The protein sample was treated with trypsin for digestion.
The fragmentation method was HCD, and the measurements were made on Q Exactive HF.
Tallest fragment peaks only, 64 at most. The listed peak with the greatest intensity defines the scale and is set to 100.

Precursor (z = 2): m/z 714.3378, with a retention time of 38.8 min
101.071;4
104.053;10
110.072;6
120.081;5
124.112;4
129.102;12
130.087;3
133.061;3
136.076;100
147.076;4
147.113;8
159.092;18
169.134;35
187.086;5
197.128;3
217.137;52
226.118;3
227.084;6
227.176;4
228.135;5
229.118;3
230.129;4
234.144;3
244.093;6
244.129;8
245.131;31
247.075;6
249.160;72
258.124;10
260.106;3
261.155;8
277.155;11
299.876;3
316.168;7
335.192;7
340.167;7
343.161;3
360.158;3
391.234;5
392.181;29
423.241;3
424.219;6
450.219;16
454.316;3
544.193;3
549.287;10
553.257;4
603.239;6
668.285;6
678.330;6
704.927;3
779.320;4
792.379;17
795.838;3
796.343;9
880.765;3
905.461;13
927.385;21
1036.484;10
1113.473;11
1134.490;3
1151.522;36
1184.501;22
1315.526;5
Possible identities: {"YIDMLNEVDTSK": 0.99}
Calculated mass: 1426.6650 Da | Precursor mass error: -2.8 ppm | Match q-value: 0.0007 | Precursor neutral mass: 1426.661 Da | Order not fixed by the main ion series: Y1-I2
Fragment matches:
y1	147.11
y2	234.14
y3	335.19
y4	450.22
y5	549.29
y6	678.33
y7	792.38
y8	905.46
y10	1151.52
b2	277.16
b3	392.18
y1-H2O	129.10
y1-NH3	130.09
y10-NH3	1134.49
a2	249.16
internal-ML-CO	217.14
internal-LN	228.14
internal-ID	229.12
internal-NE	244.09
internal-ML	245.13
internal-DM	247.08
internal-NEV	343.16
internal-IDM	360.16
immonium M	104.05
immonium Y	136.08